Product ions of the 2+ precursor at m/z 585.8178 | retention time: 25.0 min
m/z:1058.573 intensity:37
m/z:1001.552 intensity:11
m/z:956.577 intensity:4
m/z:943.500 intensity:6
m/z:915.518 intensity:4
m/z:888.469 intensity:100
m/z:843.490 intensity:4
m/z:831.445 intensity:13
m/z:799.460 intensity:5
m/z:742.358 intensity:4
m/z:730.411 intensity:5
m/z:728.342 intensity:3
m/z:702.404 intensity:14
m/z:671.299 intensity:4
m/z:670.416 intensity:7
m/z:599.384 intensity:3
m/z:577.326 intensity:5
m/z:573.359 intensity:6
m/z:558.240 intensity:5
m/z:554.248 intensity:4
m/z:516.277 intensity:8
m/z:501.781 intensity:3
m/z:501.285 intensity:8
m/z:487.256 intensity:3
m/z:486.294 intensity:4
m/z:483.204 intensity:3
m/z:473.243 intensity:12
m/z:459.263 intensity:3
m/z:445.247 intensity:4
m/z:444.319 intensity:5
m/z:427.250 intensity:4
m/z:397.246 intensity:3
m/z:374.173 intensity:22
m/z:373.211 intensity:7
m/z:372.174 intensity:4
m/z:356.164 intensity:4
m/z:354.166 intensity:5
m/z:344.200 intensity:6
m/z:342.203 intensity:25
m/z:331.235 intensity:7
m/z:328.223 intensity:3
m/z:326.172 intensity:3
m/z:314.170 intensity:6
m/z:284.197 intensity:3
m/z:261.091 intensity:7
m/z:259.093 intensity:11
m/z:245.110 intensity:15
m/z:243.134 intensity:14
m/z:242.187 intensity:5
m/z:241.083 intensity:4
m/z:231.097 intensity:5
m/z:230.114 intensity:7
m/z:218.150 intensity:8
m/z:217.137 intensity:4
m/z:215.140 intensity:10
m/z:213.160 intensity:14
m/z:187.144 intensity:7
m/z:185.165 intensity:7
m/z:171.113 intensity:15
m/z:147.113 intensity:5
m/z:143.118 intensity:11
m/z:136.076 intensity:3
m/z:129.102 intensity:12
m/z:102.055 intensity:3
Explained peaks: 245.110 [y2], 373.211 [y3], 486.294 [y4], 599.384 [y5], 670.416 [y6], 799.460 [y7], 259.093 [b2], 372.174 [b3], 241.083 [b2-H2O], 354.166 [b3-H2O], 483.204 [b4-H2O], 554.248 [b5-H2O], 102.055 [a1], 231.097 [a2]
Leading candidate: EEIEAILKPE
P(correct): 90%
Molecular formula: C52H87N11O19
Calculated mass: 1169.6180 Da
Precursor error: +2.6 ppm
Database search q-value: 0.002
Observed mass: 1169.621 Da

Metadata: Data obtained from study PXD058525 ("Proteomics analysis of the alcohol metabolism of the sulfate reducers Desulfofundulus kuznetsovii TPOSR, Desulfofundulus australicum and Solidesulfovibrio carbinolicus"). Recorded for this sample: organism: Desulfofundulus kuznetsovii; strain: TPOSR; material: cells; genotype: wild type; treatment: electron donor: butanol; dose: 5 mM; medium: sulfate basal medium with cobalt and vitamin B12; time: mid-exponential phase; setting: 55 °C. Proteins were digested with trypsin. Spectra were recorded on Orbitrap Exploris 480 using HCD fragmentation.